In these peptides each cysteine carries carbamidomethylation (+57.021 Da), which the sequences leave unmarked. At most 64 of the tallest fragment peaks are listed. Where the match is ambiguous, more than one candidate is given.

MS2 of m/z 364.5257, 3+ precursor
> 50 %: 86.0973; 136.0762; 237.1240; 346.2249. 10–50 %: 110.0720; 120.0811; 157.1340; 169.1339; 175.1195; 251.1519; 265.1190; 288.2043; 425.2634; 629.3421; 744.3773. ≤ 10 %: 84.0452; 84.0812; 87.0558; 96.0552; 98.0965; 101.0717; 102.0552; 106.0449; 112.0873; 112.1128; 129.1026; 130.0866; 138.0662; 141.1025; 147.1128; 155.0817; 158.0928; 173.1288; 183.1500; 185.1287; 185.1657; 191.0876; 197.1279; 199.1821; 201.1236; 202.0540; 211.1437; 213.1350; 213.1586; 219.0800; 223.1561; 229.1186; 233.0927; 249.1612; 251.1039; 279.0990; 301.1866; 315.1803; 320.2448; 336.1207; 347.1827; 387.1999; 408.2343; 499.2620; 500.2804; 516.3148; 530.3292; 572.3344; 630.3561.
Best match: AIYDGFHLR
Match confidence: confident, 99%
Other possibilities: -
Modifications: none
Elemental formula: C51H74N14O13
Calculated mass: 1090.5560 Da
Source protein: Methionine--tRNA ligase (metG, A0ABY3Z3T8)
Position in protein: 80-88
Measured neutral mass: 1090.555 Da
Residues whose order the peaks leave open: A1-I2
Fragment assignments:
m/z 175.12: y1
m/z 288.20: y2
m/z 425.26: y3
m/z 213.14: y3^2
m/z 572.33: y4
m/z 315.18: y5^2
m/z 744.38: y6
m/z 185.13: b2
m/z 158.09: y1-17
m/z 408.23: y3-17
m/z 157.13: a2
m/z 223.16: HL-28 internal
m/z 251.10: YD-28 internal
m/z 251.15: HL internal
m/z 279.10: YD internal
m/z 336.12: YDG internal
m/z 86.10: immonium L/I
m/z 110.07: immonium H
m/z 112.09: immonium R-17
m/z 120.08: immonium F
m/z 136.08: immonium Y

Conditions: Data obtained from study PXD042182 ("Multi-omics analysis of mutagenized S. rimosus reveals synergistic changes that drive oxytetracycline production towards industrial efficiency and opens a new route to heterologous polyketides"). The sample derives from Streptomyces rimosus subsp. rimosus. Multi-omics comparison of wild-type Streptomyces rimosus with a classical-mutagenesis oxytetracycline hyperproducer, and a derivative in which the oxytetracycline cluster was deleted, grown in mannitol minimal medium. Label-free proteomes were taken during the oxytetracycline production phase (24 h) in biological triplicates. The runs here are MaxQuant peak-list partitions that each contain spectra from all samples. Sample conditions: material: cells. The digest was prepared with trypsin. Mass spectrometer: Q Exactive HF. Peaks come from MaxQuant's processed lists, in which most multiply charged fragments are given as 1+.